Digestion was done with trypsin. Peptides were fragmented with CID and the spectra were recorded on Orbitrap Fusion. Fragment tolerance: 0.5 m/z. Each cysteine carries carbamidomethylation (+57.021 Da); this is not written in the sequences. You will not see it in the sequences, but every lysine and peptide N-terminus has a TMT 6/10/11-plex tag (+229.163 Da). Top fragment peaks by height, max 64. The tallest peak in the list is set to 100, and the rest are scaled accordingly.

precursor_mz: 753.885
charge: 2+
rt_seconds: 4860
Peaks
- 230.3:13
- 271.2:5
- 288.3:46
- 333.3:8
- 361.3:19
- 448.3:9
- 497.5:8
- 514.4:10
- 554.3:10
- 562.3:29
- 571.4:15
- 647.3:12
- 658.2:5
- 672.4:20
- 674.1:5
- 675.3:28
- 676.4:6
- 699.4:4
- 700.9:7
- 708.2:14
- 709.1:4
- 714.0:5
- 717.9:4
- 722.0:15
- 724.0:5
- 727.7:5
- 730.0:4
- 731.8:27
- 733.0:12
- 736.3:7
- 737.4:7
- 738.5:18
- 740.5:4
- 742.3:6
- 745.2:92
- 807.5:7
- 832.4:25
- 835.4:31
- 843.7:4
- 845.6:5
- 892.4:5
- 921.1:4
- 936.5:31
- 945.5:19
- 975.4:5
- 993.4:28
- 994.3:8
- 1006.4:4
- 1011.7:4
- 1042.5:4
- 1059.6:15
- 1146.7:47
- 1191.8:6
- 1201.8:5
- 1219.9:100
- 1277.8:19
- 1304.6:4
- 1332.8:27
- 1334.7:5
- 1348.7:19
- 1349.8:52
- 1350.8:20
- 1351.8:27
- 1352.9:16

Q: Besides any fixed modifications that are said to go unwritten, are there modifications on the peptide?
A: No, none.

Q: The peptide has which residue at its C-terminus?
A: That is arginine (R).

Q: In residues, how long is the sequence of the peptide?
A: It has 11 residues.

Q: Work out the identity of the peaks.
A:
| m/z | ion |
|---|---|
| 1219.9 | b9 |
| 745.2 | precursor-18^2+ |
| 1146.7 | y10 |
| 288.3 | y2 |
| 936.5 | b6 |
| 835.4 | b5 |
| 562.3 | b3 |
| 993.4 | b7 |
| 675.3 | b4 |
| 1332.8 | b10 |
| 832.4 | y7 |
| 672.4 | y6 |
| 945.5 | y8 |
| 361.3 | b1 |
| 571.4 | y5 |
| 1059.6 | y9 |
| 647.3 | a4 |
| 514.4 | y4 |
| 554.3 | y5-17 |
| 448.3 | b2 |
| 333.3 | a1 |
| 994.3 | b7 isotope |
| 807.5 | a5 |
| 676.4 | b4 isotope |
| 271.2 | y2-17 |
| 975.4 | b7-18 |
| 1201.8 | b9-18 |
| 658.2 | b4-17 |
| 1042.5 | y9-17 |

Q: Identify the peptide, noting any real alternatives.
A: MSNLCTGPELR (0.99)

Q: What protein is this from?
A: Uncharacterized protein (PAPYR_5622, A0ABQ8UIM9), residues 126 to 136.

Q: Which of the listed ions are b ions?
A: b1, b2, b3, b4, b5, b6, b7, b9 and b10.

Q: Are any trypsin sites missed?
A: There are none.